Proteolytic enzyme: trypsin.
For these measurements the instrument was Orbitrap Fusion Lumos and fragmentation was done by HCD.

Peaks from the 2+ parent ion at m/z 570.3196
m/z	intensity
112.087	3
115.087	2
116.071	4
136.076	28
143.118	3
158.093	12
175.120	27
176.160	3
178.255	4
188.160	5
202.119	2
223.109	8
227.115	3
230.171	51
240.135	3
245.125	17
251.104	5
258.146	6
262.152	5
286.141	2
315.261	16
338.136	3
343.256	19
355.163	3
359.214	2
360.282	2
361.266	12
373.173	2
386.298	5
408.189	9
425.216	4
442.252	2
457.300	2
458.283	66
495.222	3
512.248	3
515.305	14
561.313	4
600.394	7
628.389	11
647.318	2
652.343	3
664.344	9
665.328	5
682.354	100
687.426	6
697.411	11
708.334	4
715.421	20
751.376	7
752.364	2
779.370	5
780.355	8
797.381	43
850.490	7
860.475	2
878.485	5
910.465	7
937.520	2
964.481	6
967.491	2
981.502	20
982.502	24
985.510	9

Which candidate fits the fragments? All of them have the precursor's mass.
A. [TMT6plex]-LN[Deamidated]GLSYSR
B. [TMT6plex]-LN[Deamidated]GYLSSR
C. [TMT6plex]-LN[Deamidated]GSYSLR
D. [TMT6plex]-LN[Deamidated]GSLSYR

[TMT6plex]-LN[Deamidated]GLSYSR, candidate A.

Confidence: 0.99
Ion assignments: [(112.087, "imm. R-17"), (136.076, "imm. Y"), (158.093, "y1-17"), (175.120, "y1"), (223.109, "internal SY-28"), (230.171, "intact tag"), (240.135, "internal GLS-18"), (245.125, "y2-17"), (251.104, "internal SY"), (258.146, "internal GLS"), (262.152, "y2"), (286.141, "internal N[Deamidated]GL"), (315.261, "a1"), (338.136, "internal SYS"), (343.256, "b1"), (373.173, "internal N[Deamidated]GLS"), (408.189, "y3-17"), (425.216, "y3"), (458.283, "b2"), (495.222, "y4-17"), (512.248, "y4"), (515.305, "b3"), (561.313, "prec-18^2+"), (600.394, "a4"), (628.389, "b4"), (664.344, "y6-18"), (665.328, "y6-17"), (682.354, "y6"), (687.426, "a5"), (697.411, "b5-18"), (715.421, "b5"), (779.370, "y7-18"), (780.355, "y7-17"), (797.381, "y7"), (850.490, "a6"), (860.475, "b6-18"), (878.485, "b6")]